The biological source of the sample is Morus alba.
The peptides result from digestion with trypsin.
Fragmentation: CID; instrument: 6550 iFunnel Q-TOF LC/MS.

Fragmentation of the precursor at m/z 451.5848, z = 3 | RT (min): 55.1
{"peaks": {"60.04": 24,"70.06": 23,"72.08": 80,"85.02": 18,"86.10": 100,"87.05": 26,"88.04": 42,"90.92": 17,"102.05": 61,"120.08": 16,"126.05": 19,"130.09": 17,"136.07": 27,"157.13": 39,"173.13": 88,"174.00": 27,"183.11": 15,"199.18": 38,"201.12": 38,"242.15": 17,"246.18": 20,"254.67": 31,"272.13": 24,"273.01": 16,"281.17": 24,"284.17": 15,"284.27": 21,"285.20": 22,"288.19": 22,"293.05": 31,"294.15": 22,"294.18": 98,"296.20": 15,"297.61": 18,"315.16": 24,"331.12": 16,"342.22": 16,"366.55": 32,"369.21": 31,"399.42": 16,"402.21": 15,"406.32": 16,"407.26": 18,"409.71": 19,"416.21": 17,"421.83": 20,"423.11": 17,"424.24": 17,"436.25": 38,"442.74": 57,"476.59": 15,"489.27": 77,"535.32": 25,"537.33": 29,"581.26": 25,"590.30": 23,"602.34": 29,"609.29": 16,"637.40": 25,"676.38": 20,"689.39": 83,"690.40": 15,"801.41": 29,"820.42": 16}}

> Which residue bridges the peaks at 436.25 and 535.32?
Delta = 99.07; match: valine (V) (residue mass 99.07).

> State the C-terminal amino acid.
That is lysine (K).

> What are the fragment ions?
246.18 = y2, 489.27 = y4, 689.39 = y6, 409.71 = y7^2, 242.15 = b2, 436.25 = b4, 535.32 = b5, 130.09 = y1-NH3, 801.41 = y7-NH3, 294.18 = int. PPV, 70.06 = P immonium, 72.08 = V immonium, 86.10 = L/I immonium, 88.04 = D immonium, 102.05 = E immonium

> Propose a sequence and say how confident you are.
IQPPVESLDQVK
Confidence in the match: 0.99

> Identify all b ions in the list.
b2, b4 and b5.

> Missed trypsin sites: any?
Missed cleavages: none.

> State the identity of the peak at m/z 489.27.
m/z 489.27, ion y4, the last 4 residues (DQVK), charge 1+.

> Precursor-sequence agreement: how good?
A theoretical m/z of 451.5855 puts the error at -1.6 ppm.